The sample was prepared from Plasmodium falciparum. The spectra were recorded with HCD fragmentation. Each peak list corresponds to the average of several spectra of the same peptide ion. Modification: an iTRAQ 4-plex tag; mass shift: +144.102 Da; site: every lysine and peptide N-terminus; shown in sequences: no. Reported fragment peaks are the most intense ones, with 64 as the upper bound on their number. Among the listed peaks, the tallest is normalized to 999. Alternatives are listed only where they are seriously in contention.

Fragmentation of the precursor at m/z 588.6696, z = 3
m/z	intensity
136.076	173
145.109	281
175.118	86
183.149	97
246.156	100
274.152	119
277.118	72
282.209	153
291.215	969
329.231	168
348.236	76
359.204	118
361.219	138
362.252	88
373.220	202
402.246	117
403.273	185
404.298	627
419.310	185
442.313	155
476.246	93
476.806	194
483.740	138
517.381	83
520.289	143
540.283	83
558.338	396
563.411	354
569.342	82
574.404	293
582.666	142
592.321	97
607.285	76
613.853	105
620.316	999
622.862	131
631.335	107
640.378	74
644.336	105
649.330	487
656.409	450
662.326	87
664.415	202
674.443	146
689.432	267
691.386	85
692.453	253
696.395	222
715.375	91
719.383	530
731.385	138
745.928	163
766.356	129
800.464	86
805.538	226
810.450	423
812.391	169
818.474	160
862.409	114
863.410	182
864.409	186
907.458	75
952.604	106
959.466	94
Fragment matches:
- y1 +K, 291.215
- y2 +K, 563.411
- y2++, 282.209
- y3 +E, 692.453
- y4 +L, 805.538
- y4++, 403.273
- y5 +F, 952.604
- y5++, 476.806
- y6++ +Y, 558.338
- y7++ +E, 622.862
- y8++ +F, 696.395
- y9++ +V, 745.928
- b1 +E, 274.152
- b2 +V, 373.220
- b3 +F, 520.289
- b4 +E, 649.330
- b5 +Y, 812.391
- b6 +F, 959.466
- y3-H2O, 674.443
- y7-H2O++, 613.853
- a1, 246.156
- parent-H2O+++, 582.666
- int. FE, 277.118
- int. EK, 402.246
- Imm-Y, 136.076
- intact tag, 145.109
Top hit: EVFEYFLEKK
How sure: 99%
Mods: only the fixed ones
Bond coverage: 9 of 9
From protein: GMP synthase [glutamine-hydrolyzing] (GMPS, Q8IJR9)
Organism: Plasmodium falciparum
Residues whose order the peaks leave open: none